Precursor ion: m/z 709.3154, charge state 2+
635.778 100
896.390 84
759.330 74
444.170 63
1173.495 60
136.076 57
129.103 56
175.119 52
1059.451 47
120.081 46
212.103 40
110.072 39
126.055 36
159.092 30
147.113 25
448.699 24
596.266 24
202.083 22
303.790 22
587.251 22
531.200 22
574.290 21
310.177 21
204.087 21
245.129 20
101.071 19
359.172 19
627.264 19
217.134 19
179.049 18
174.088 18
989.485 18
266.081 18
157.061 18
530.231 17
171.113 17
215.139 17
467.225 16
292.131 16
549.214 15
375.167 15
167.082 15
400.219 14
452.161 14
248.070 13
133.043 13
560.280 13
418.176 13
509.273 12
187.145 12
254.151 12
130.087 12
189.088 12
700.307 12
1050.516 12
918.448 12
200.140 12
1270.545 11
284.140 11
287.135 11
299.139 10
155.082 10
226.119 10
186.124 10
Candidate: FPNYHYEYER [0.99]
Formula: C67H84N16O19; Theoretical neutral mass: 1416.6099 Da; Share of listed intensity explained: 52%; Bond coverage: 8 of 9; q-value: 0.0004; From protein: Uncharacterized protein LOC116294985 (LOC116294985, A0A6P8I0Y9); Protein positions: 853-862
Interpreted peaks: H immonium at 110.072; F immonium at 120.081; Y immonium at 136.076; y1 at 175.119; int PN at 212.103; a2 at 217.134; b2 at 245.129; y2-17 at 287.135; b3 at 359.172; int PNY at 375.167; y6^2+ at 448.699; y3 at 467.225; y7^2+ at 530.231; y8^2+ at 587.251; y4 at 596.266; y9-17^2+ at 627.264; y9^2+ at 635.778; parent-18^2+ at 700.307; y5 at 759.330; y6 at 896.390; y7 at 1059.451; y8 at 1173.495; y9 at 1270.545

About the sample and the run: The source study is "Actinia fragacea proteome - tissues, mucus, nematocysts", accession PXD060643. The sample is from Actinia fragacea. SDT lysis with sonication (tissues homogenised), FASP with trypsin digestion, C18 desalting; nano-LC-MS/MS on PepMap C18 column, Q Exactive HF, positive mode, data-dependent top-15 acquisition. Peptides were produced with trypsin as the protease. MS2 spectra: HCD, acquired on Q Exactive HF.